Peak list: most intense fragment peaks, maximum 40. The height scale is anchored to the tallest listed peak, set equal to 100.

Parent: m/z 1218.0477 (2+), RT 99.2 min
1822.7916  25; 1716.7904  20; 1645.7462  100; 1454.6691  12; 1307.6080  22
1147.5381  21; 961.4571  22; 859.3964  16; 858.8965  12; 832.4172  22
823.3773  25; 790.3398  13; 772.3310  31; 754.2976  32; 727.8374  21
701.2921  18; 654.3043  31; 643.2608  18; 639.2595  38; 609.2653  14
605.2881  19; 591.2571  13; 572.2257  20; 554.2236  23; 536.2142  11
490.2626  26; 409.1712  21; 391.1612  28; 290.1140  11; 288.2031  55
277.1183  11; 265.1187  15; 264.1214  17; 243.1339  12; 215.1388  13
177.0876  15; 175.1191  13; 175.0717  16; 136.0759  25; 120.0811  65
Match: GSYTYFAPSNEAWENLDSDIR 0.99
Molecular formula: C108H151N27O38; Matched intensity: 64%; Bonds covered: 10 of 20; From protein: Periostin (Postn, Q62009); Observed mass: 2434.081 Da
Labelled peaks:
120.0811: F immonium
136.0759: Y immonium
175.1191: y1
265.1187: internal YT
288.2031: y2
290.1140: b3-18
391.1612: b4-18
409.1712: b4
490.2626: y4
554.2236: b5-18
605.2881: y5
701.2921: b6-18
772.3310: b7-18
790.3398: b7
823.3773: y14^2+
832.4172: y7
858.8965: y15^2+
859.3964: y15^2+ isotope
961.4571: y8
1147.5381: y9
1645.7462: y14
1716.7904: y15

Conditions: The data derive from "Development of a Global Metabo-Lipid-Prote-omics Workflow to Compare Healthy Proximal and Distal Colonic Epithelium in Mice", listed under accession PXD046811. Taxonomy: Mus musculus. Recorded for this sample: genotype: wild type; health: healthy. The digest was prepared with trypsin. Precursors were fragmented using HCD; instrument: Q Exactive HF-X.